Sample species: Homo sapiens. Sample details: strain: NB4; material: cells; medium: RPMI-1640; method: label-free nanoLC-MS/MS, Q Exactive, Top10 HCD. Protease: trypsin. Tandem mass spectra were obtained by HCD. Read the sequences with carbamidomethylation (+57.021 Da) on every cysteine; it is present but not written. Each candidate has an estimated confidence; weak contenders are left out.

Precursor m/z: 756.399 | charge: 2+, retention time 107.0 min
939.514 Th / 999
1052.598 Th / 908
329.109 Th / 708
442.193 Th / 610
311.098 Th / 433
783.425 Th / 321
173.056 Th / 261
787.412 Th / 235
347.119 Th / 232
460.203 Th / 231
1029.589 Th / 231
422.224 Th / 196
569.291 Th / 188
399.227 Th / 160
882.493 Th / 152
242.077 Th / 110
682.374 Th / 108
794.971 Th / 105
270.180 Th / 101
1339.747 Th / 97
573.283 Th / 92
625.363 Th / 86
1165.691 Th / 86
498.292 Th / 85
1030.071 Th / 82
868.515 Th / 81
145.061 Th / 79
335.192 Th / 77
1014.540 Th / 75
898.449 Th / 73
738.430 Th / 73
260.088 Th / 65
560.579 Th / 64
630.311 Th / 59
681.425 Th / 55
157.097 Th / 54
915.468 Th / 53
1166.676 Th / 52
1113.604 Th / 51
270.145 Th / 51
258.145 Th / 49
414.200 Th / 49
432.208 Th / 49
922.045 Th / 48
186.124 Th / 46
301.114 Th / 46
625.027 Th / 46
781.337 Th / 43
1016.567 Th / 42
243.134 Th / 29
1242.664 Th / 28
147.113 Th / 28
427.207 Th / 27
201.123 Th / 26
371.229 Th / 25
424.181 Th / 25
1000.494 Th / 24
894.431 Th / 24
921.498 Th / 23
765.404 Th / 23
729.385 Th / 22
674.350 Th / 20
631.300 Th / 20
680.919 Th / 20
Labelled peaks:
- 147.11: y1 +K
- 335.19: y3 +ST
- 422.22: y4 +S
- 569.29: y5 +F
- 682.37: y6 +L
- 783.43: y7 +T
- 882.49: y8 +V
- 939.51: y9 +G
- 1052.60: y10 +I
- 1165.69: y11 +I
- 1339.75: y13 +SS
- 173.06: b1 +[Carbamyl]-E
- 260.09: b2 +S
- 347.12: b3 +S
- 460.20: b4 +I
- 573.28: b5 +I
- 630.31: b6 +G
- 921.50: y9-H2O
- 242.08: b2-H2O
- 329.11: b3-H2O
- 442.19: b4-H2O
- 145.06: a1
- 432.21: a4
- 157.10: internal-GV
- 201.12: internal-SI
- 258.15: internal-GVT
- 270.18: internal-IGV
- 371.23: internal-SIIG
Peptide: [Carbamyl]-ESSIIGVTLFSSTK
Est. probability: 99%
Modified residues: carbamylation on the N-terminus | Formula: C66H110N16O24 | Calculated mass: 1510.7879 Da | Explained intensity: 69% | Backbone bonds with an ion: 12 of 13 | From protein: Quinone oxidoreductase (CRYZ, Q08257) | Residues: 263-276 | Protein's organism: Homo sapiens